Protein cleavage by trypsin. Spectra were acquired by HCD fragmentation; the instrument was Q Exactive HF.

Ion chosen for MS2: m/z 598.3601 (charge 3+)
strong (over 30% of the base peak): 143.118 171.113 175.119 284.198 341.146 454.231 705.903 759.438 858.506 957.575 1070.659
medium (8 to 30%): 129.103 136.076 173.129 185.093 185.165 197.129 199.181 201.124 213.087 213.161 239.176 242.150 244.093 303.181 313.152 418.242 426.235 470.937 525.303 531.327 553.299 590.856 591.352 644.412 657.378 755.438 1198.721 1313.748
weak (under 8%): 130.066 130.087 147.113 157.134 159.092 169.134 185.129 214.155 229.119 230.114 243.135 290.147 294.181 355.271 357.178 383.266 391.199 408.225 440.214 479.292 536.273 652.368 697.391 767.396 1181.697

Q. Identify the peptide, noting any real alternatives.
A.
- GLLVPDQIVVDIIKDR	very strong

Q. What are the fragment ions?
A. 143.118 a2; 169.134 int VP-28; 171.113 b2; 175.119 y1; 185.093 int PD-28; 185.165 int LV-28; 197.129 int VP; 201.124 int DI-28; 213.087 int PD; 213.161 int LV; 214.155 int QI-28; 229.119 int DI; 242.150 int QI; 244.093 int DQ; 284.198 b3; 290.147 y2; 341.146 int PDQ; 355.271 a4; 357.178 int DQI; 383.266 b4; 418.242 y3; 440.214 int VPDQ; 454.231 int PDQI; 479.292 y8^2+; 531.327 y4; 553.299 int PDQIV; 590.856 y10-18^2+; 591.352 y10-17^2+; 644.412 y5; 652.368 int PDQIVV; 657.378 y11^2+; 697.391 y12-17^2+; 705.903 y12^2+; 755.438 y13^2+; 759.438 y6; 858.506 y7; 957.575 y8; 1070.659 y9; 1181.697 y10-17; 1198.721 y10; 1313.748 y11

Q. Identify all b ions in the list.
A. b2, b3 and b4.

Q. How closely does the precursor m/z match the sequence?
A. m/z (calc) = 598.3559; error = +7.0 ppm.

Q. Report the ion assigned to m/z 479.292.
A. The peak at m/z 479.292 comes from y8^2+, that is, the last 8 residues (VVDIIKDR), charge 2+.

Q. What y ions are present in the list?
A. y1, y2, y3, y4, y5, y6, y7, y8, y9, y10, y11, y12 and y13.